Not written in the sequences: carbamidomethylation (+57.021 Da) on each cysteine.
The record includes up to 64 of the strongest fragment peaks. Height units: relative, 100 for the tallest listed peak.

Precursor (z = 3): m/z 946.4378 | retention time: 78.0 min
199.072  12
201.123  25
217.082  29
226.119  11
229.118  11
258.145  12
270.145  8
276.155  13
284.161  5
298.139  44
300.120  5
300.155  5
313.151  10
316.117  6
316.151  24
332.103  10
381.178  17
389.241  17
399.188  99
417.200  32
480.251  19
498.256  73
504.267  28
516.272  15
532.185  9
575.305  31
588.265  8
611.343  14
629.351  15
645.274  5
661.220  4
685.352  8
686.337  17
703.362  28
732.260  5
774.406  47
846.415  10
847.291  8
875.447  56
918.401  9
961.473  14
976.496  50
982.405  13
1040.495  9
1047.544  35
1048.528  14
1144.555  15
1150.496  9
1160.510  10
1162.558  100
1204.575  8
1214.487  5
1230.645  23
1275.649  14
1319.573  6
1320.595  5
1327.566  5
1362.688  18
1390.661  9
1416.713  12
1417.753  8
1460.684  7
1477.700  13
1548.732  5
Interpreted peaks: y2+ +EK 276.155; y3+ +L 389.241; y4+ +D 504.267; y5+ +A 575.305; y6+ +Q 703.362; y7+ +A 774.406; y8+ +T 875.447; y9+ +T 976.496; y10+ +A 1047.544; y11+ +D 1162.558; y12+ +I 1275.649; y13+ +S 1362.688; y14+ +D 1477.700; y15+ +A 1548.732; b2+ +DT 217.082; b3+ +V 316.151; b4+ +T 417.200; b5+ +V 516.272; b6+ +L 629.351; b11+ 1160.510; y2-H2O+ 258.145; y6-H2O+ 685.352; y6-NH3+ 686.337; y11-H2O+ 1144.555; y14-NH3+ 1460.684; b2-H2O+ 199.072; b3-H2O+ 298.139; b4-H2O+ 399.188; b5-H2O+ 498.256; b6-H2O+ 611.343; TV internal 201.123; ID internal 229.118; IDA internal 300.155; EAD internal 316.117; CNG internal 332.103
First choice: DTVTVLCNGAEEADSIDATTAQADLEK (0.99)
Molecular formula: C115H189N31O50S
Calculated mass: 2836.2920 Da
Error: -0.2 ppm
Order not shown by the fragments: D1-T2, C7-E11, E26-K27

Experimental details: Origin (species): Phaeocystis antarctica. The protein sample was treated with trypsin for digestion. Instrument of acquisition: Q Exactive.